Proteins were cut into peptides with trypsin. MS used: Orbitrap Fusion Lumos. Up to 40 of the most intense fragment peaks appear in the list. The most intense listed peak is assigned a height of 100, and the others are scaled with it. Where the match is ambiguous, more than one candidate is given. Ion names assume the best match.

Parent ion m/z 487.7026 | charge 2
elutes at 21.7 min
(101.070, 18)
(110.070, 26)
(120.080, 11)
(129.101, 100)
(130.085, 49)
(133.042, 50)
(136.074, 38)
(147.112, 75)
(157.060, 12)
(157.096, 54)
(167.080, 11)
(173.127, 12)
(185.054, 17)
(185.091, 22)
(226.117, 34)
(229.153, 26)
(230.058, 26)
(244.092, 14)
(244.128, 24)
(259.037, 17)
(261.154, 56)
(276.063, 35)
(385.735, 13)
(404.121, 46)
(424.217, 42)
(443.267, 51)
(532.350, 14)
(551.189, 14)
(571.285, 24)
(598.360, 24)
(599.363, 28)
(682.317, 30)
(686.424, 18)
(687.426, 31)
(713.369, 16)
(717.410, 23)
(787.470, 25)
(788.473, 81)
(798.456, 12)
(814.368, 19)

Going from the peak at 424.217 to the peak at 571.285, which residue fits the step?
The match is phenylalanine (F): gap 147.068, residue mass 147.068.

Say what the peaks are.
{"147.112": "y_1", "261.154": "y_2", "424.217": "y_3", "571.285": "y_4", "814.368": "y_6", "276.063": "b_2", "404.121": "b_3", "551.189": "b_4", "129.101": "y_1-H2O", "130.085": "y_1-NH3", "244.128": "y_2-NH3", "682.317": "y_5-NH3", "133.042": "a_1", "244.092": "int DQ", "101.070": "Q immonium", "120.080": "F immonium", "136.074": "Y immonium"}

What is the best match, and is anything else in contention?
#1 C[+57.0215]DQFYNK (prob. 99%)

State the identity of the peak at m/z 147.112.
At m/z 147.112 the ion is y_1, which denotes the last residue (K), charge 1+.